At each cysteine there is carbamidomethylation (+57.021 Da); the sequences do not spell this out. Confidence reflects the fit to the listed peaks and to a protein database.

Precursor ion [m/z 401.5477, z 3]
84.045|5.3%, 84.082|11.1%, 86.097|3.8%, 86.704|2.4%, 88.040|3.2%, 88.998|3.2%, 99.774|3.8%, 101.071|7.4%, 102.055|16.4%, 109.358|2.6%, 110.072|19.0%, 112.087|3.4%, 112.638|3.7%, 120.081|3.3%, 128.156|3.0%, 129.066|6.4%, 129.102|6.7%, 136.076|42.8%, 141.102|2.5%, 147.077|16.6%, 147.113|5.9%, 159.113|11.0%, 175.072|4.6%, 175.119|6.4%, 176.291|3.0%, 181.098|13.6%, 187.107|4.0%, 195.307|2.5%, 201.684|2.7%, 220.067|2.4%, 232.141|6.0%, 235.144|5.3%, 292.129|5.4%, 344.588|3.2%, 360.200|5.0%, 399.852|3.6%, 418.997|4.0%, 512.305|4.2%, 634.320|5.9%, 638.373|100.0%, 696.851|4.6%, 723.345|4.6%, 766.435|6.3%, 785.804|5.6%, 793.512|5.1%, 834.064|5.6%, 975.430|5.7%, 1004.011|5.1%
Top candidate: SSVYQPTHKR
Match probability: 90%
Elemental formula: C52H83N17O16
Calculated monoisotopic mass: 1201.6204 Da
Protein: phospholipase A2 (A0A5K4FAR8)
Position in protein: 872-881
Organism: Schistosoma mansoni
Fragment matches:
  175.119 y1
  638.373 y5
  766.435 y6
  175.072 b2
  147.077 a2
  159.113 int. SV-CO
  187.107 int. SV
  292.129 int. YQ
  84.045 Q-NH3 immonium
  84.082 K-NH3 immonium
  101.071 Q immonium
  110.072 H immonium
  112.087 R-NH3 immonium
  136.076 Y immonium

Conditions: Sampled organism(s): Schistosoma mansoni. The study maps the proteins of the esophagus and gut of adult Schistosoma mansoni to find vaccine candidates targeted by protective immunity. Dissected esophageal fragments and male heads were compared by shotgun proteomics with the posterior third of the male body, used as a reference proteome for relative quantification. Sample details: material: esophageal fragment; time: adult, 45 days after mouse infection. The protease used was trypsin.